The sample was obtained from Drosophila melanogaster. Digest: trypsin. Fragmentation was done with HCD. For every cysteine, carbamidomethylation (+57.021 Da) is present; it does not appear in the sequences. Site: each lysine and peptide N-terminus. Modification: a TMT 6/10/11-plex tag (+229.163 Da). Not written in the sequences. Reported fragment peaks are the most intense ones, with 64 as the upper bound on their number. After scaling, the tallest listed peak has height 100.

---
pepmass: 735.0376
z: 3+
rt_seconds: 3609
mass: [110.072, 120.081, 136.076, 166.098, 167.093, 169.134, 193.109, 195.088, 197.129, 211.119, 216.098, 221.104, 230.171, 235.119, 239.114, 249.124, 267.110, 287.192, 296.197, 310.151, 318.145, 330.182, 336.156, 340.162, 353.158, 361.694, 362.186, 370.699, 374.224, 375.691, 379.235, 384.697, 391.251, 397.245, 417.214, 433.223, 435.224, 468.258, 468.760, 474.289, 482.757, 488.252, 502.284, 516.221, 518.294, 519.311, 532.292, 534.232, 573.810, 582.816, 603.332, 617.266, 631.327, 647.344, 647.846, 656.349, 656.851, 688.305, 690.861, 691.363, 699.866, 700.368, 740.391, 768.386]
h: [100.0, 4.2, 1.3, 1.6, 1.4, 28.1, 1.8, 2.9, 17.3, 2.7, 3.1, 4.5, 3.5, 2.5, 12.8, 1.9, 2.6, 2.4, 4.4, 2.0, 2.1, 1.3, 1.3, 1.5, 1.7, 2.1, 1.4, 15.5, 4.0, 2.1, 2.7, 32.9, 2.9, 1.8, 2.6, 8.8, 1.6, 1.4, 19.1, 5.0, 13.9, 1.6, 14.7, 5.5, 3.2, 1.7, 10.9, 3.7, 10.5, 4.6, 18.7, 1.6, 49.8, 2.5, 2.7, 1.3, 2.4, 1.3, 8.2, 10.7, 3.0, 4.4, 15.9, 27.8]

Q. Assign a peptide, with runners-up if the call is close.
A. GSQEHPVVTFSVATHTNY - 0.99

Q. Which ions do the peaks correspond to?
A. imm. H (110.072); imm. F (120.081); imm. Y (136.076); internal PV-28 (169.134); internal PV (197.129); internal TH-28 (211.119); internal SQ (216.098); internal TH-18 (221.104); cleaved tag (230.171); internal HP (235.119); internal TH (239.114); internal TF (249.124); internal EH (267.110); b_1 (287.192); internal PVV (296.197); internal ATH (310.151); y_5^2 (318.145); internal TFS (336.156); internal THT (340.162); internal HTN (353.158); b_2 (374.224); b_5-18^2 (375.691); b_5^2 (384.697); internal PVVT (397.245); b_6^2 (433.223); internal VTFS (435.224); a_3 (474.289); b_7^2 (482.757); b_3 (502.284); y_4-18 (516.221); b_8^2 (532.292); y_4 (534.232); b_9-18^2 (573.810); b_9^2 (582.816); a_4 (603.332); y_5-18 (617.266); b_4 (631.327); b_10-18^2 (647.344); b_10-18^2 isotope (647.846); b_10^2 (656.349); y_6-18 (688.305); b_11-18^2 (690.861); b_11-18^2 isotope (691.363); b_11^2 (699.866); b_11^2 isotope (700.368); b_12-18^2 (740.391); b_5 (768.386)

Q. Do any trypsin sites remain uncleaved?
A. None present.

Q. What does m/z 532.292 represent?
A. m/z 532.292 = b_8^2; the first 8 residues (GSQEHPVV), charge 2+.

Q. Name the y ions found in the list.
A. y4 and y5.